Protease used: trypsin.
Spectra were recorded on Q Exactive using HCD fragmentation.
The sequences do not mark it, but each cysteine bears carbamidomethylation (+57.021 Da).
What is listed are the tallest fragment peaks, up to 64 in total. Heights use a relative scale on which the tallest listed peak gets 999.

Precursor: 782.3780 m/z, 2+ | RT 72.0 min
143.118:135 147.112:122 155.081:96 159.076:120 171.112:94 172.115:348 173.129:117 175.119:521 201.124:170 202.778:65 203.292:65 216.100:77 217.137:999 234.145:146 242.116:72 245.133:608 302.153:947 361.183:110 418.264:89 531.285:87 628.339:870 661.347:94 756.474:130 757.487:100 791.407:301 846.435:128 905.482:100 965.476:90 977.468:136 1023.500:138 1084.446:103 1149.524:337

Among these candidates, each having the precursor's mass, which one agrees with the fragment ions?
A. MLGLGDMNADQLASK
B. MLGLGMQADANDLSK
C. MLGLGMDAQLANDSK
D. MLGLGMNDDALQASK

A, which is MLGLGDMNADQLASK. Ion types: b and y; matched: 9 for A, 5 for B, 6 for C and 5 for D.

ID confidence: 0.99
Peak assignments:
- 143.118: internal LG-CO
- 147.112: y1
- 159.076: internal AS
- 171.112: internal LG
- 217.137: a2
- 234.145: y2
- 245.133: b2
- 302.153: b3
- 418.264: y4
- 661.347: y6
- 846.435: y8
- 977.468: y9
- 1149.524: y11